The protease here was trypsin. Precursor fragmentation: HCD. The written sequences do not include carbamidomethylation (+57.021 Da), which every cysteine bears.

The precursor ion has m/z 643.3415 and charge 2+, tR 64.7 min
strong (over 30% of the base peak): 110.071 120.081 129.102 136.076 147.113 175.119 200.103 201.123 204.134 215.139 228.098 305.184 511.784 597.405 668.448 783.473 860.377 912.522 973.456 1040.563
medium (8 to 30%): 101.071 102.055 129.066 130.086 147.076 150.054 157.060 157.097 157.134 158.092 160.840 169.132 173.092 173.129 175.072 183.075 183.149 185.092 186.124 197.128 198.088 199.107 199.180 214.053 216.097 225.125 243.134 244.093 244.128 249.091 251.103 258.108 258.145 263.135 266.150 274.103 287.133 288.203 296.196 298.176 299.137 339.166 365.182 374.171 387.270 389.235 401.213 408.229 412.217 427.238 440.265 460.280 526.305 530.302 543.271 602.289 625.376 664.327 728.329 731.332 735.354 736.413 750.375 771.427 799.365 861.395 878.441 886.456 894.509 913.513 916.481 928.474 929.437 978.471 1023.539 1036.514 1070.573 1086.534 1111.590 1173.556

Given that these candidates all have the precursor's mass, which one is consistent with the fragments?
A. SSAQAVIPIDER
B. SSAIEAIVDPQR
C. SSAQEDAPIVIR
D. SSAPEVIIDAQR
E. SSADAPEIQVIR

C
Matches (b and y ions) = 6 for A, 6 for B, 11 for C, 4 for D and 6 for E.

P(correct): 99%
Identified fragments:
m/z 101.071: imm(Q)
m/z 102.055: imm(E)
m/z 147.076: a2
m/z 157.060: b2-H2O
m/z 158.092: y1-NH3
m/z 175.072: b2
m/z 175.119: y1
m/z 228.098: b3-H2O
m/z 287.133: internal-SAQ
m/z 288.203: y2
m/z 374.171: b4
m/z 387.270: y3
m/z 511.784: y9-H2O++
m/z 597.405: y5
m/z 668.448: y6
m/z 783.473: y7
m/z 894.509: y8-H2O
m/z 912.522: y8
m/z 1023.539: y9-NH3
m/z 1040.563: y9
m/z 1111.590: y10